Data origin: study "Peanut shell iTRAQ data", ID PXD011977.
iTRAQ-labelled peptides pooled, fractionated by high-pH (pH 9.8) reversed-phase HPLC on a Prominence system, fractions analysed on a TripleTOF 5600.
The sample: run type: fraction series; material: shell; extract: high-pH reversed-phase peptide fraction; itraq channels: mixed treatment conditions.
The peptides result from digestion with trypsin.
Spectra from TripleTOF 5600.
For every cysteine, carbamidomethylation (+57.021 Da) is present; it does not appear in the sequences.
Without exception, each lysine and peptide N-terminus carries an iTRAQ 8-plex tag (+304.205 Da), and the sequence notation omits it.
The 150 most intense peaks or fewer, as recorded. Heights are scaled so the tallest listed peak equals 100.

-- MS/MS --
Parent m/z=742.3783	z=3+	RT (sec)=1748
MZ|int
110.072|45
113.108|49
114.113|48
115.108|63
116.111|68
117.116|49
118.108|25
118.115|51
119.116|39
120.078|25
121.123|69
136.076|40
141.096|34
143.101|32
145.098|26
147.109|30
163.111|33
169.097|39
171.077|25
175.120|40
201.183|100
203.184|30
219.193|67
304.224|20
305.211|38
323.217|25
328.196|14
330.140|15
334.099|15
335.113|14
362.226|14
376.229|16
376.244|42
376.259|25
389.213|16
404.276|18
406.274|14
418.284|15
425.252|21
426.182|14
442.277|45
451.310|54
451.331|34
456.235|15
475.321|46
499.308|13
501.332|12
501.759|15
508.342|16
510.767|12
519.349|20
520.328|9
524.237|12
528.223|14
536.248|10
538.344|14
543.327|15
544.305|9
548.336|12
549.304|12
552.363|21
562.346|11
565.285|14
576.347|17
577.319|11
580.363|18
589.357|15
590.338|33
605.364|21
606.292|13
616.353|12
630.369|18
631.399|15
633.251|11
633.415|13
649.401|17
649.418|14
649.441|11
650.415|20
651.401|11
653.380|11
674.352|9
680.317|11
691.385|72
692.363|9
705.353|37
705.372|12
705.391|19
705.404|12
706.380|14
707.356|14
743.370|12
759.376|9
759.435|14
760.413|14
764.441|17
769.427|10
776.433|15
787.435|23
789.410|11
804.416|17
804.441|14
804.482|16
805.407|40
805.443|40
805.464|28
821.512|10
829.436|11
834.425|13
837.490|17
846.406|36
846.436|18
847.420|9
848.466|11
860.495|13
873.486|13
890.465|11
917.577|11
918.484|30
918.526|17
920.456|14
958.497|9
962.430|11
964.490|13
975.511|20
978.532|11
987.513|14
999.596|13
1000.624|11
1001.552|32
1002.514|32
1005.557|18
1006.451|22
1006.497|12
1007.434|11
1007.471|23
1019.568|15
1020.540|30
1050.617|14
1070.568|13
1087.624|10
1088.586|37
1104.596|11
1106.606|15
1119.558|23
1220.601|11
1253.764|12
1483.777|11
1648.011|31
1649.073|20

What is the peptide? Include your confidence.
TLGDNLSTLCSESTPLGR - very high

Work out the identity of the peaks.
175.120 [y1], 442.277 [y4], 543.327 [y5], 630.369 [y6], 846.436 [y8], 1119.558 [y10], 1220.601 [y11], 519.349 [b2], 805.443 [b5], 918.526 [b6], 1005.557 [b7], 1106.606 [b8], 328.196 [y3-17], 425.252 [y4-17], 759.376 [y14-17^2], 501.332 [b2-18], 787.435 [b5-18], 1088.586 [b8-18], 113.108 [reporter ion], 114.113 [reporter ion], 115.108 [reporter ion], 116.111 [reporter ion], 117.116 [reporter ion], 118.108 [reporter ion], 118.115 [reporter ion], 119.116 [reporter ion]

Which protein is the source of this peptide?
Peptidyl-prolyl cis-trans isomerase (Ahy_A03g013066, A0A445DUP9), residues 76 to 93.

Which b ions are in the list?
b2, b5, b6, b7 and b8.